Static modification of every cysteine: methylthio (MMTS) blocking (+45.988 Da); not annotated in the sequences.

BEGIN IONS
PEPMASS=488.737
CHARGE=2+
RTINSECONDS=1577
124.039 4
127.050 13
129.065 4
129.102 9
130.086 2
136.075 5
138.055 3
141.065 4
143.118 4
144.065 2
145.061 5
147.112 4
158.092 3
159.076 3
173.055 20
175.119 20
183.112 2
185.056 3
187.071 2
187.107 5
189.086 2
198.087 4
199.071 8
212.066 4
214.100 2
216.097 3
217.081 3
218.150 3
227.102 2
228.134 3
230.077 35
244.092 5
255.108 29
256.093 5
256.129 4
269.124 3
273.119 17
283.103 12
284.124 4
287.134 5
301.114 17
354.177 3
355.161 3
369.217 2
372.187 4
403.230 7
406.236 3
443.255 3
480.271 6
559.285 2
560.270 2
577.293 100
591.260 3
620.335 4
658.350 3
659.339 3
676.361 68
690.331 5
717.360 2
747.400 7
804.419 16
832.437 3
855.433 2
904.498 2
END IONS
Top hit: GDGAVSSVER
Conf.: high, 99%
Modified residues: none | Theoretical neutral mass: 975.4621 Da | Bonds covered: 6 of 9 | Protein's organism: Marchantia polymorpha | Stretches of unproven order: G1-D2, V8-E9
Peak labels: 129.065 is internal GA, 145.061 is a2, 158.092 is y1-NH3, 173.055 is b2, 175.119 is y1, 187.107 is internal VS, 212.066 is b3-H2O, 228.134 is internal GAV, 230.077 is b3, 244.092 is internal DGA, 273.119 is a4, 283.103 is b4-H2O, 287.134 is y2-NH3, 301.114 is b4, 403.230 is y3, 559.285 is y5-H2O, 560.270 is y5-NH3, 577.293 is y5, 658.350 is y6-H2O, 659.339 is y6-NH3, 676.361 is y6, 747.400 is y7, 804.419 is y8

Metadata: Species of origin: Marchantia polymorpha. Digestion of the proteins employed trypsin. These are HCD spectra acquired on Orbitrap Exploris 480.